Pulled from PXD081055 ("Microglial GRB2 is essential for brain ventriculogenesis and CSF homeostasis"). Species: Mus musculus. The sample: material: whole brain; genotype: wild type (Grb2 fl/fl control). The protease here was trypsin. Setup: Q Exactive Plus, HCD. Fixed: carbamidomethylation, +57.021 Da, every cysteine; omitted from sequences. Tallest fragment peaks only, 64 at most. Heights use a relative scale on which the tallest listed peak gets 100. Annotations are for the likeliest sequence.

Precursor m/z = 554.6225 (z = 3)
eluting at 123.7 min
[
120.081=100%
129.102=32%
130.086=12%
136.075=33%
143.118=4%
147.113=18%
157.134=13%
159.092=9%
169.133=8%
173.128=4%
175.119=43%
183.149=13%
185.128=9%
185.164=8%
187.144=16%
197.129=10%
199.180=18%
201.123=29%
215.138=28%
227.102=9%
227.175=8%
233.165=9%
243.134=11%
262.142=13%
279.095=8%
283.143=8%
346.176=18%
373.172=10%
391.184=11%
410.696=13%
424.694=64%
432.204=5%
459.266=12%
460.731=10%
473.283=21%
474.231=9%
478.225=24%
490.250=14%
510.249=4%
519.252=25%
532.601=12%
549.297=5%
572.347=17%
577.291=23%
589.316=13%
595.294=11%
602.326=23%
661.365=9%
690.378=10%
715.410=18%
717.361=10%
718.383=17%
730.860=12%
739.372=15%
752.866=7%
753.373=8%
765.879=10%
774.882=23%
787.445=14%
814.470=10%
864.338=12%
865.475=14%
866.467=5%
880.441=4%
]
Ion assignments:
175.119: y1 +R
473.283: y4 +AVQ
602.326: y5 +E
715.410: y6 +L
814.470: y7 +V
739.372: y13++
774.882: y14++ +A
185.128: b2 +LA
730.860: y13-NH3++
765.879: y14-H2O++
157.134: a2
Rank 1: LAGTQPLEVLEAVQR, carrying a calcium ion in place of two protons (+37.947 Da) at an undetermined site - probable
Organism: Mus musculus | Neutral mass: 1660.846 Da